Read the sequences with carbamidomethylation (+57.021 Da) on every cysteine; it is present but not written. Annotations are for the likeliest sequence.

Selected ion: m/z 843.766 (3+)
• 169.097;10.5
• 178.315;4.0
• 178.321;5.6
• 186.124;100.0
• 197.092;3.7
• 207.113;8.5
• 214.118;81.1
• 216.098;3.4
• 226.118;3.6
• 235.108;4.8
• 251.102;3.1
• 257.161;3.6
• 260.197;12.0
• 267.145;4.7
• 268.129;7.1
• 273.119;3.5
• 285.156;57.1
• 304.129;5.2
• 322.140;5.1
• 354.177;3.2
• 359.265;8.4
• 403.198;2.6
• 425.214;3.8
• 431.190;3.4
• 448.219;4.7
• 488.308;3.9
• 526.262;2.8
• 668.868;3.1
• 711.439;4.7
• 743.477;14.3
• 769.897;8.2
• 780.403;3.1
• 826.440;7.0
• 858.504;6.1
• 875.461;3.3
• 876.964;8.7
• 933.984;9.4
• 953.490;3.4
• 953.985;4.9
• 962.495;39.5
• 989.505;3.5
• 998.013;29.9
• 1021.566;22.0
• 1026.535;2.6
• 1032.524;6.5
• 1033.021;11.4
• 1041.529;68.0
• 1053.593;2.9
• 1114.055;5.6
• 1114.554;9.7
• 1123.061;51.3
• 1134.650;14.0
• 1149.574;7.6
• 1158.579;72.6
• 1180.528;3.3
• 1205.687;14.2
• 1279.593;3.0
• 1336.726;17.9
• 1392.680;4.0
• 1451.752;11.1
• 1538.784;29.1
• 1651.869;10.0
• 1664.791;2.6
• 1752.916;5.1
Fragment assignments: {"y2": 260.197, "y3": 359.265, "y4": 488.308, "y6": 743.477, "y7": 858.504, "y8": 1021.566, "y9": 1134.650, "y10": 1205.687, "y11": 1336.726, "y11^2": 668.868, "y12": 1451.752, "y13": 1538.784, "y13^2": 769.897, "y14": 1651.869, "y14^2": 826.440, "y15": 1752.916, "y15^2": 876.964, "y16^2": 933.984, "y17^2": 962.495, "y18^2": 998.013, "y19^2": 1041.529, "y20^2": 1123.061, "y21^2": 1158.579, "b2": 214.118, "b3": 285.156, "b4": 448.219, "y17-H2O^2": 953.490, "y17-NH3^2": 953.985, "y18-NH3^2": 989.505, "y19-H2O^2": 1032.524, "y19-NH3^2": 1033.021, "y20-H2O^2": 1114.055, "y20-NH3^2": 1114.554, "y21-H2O^2": 1149.574, "b2-NH3": 197.092, "b3-H2O": 267.145, "b3-NH3": 268.129, "b4-NH3": 431.190, "a2": 186.124, "a3": 257.161, "int AY-CO": 207.113, "int NT": 216.098, "int AY": 235.108, "int YS": 251.102, "int GNT": 273.119, "int AYS-H2O": 304.129, "int AYS": 322.140}
Sequence: NVAYSAGNTLSDMAIYDRVEVLK
Estimated confidence: 90%
Modifications: none | Elemental formula: C110H177N29O37S | Bonds covered: 19 of 22 | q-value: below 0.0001 | Order not shown by the fragments: N1-V2, R18-V19, L22-K23

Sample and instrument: Experimental condition: organism: Homo sapiens; method: Orbitrap Fusion Lumos, trypsin digest, EThcD. Digestion was done with trypsin. Fragmentation mode: HCD.